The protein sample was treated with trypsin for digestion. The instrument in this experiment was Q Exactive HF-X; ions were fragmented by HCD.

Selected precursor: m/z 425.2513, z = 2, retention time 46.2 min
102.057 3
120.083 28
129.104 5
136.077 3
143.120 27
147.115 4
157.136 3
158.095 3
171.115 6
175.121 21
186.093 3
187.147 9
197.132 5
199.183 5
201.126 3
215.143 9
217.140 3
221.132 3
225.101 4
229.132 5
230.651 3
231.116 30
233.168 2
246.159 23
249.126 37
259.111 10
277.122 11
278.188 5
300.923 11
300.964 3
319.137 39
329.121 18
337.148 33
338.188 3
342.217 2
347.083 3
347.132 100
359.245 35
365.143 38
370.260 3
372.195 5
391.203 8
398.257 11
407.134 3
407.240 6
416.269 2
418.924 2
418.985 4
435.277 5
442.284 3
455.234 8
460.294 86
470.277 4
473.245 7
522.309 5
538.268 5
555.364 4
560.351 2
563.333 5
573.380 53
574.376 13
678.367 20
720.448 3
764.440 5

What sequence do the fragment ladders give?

The precursor, m/z 425.2513 with charge state 2+, has neutral mass 848.488 Da.

y series | from C-terminus | start H2O + H+ (19.018):
y1 175.121: +156.103 = R
y2 246.159: +71.038 = A
y3 359.245: +113.086 = L/I
y4 460.294: +101.049 = T
y5 573.380: +113.086 = L/I
y6 720.448: +147.068 = F
Beyond the last y ion, up to the whole peptide (MH+): 129.05 = E

The peptide that matches is EFLTLAR, with a calculated mass of 848.476 Da. Note that the steps do not separate L from I.

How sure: 0.99
Assignments:
102.057	a1
120.083	imm F
158.095	y1-17
175.121	y1
187.147	int(LT-28)
197.132	int(LT-18)
215.143	int(LT)
229.132	y2-17
230.651	y4^2+
246.159	y2
249.126	a2
259.111	b2-18
277.122	b2
278.188	y5-18^2+
342.217	y3-17
359.245	y3
372.195	b3-18
442.284	y4-18
460.294	y4
473.245	b4-18
555.364	y5-18
573.380	y5
720.448	y6